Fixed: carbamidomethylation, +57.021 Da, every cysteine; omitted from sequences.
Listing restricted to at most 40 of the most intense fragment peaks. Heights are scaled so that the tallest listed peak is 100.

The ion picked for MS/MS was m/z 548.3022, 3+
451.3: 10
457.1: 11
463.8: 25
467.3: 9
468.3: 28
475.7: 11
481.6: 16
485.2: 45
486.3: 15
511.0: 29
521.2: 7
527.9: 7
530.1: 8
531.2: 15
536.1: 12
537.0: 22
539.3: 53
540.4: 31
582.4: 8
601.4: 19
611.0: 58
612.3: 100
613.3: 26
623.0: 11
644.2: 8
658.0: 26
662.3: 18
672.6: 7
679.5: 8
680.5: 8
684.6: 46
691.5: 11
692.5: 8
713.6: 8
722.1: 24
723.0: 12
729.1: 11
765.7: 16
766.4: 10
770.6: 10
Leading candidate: LSQILGHSDQLYIR
Probability correct: 99%
Alternative assignments: none
Formula: C73H119N21O22
Error: +0.6 ppm
Share of listed intensity explained: 27%
Ion assignments:
451.3: 10 y3
457.1: 11 ?
463.8: 25 ?
467.3: 9 ?
468.3: 28 ?
475.7: 11 ?
481.6: 16 ?
485.2: 45 ?
486.3: 15 ?
511.0: 29 ?
521.2: 7 ?
527.9: 7 ?
530.1: 8 ?
531.2: 15 ?
536.1: 12 ?
537.0: 22 ?
539.3: 53 ?
540.4: 31 ?
582.4: 8 ?
601.4: 19 y10++
611.0: 58 ?
612.3: 100 b6
613.3: 26 b6 isotope
623.0: 11 ?
644.2: 8 ?
658.0: 26 y11++
662.3: 18 ?
672.6: 7 ?
679.5: 8 ?
680.5: 8 ?
684.6: 46 ?
691.5: 11 ?
692.5: 8 ?
713.6: 8 ?
722.1: 24 y12++
723.0: 12 ?
729.1: 11 ?
765.7: 16 y13++
766.4: 10 ?
770.6: 10 ?

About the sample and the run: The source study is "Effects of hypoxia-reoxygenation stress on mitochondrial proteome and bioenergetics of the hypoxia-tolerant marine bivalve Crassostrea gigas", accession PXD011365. The sample is from Magallana gigas. The proteins were cleaved with trypsin. Fragments were measured at unit resolution, so match them within 0.5 m/z.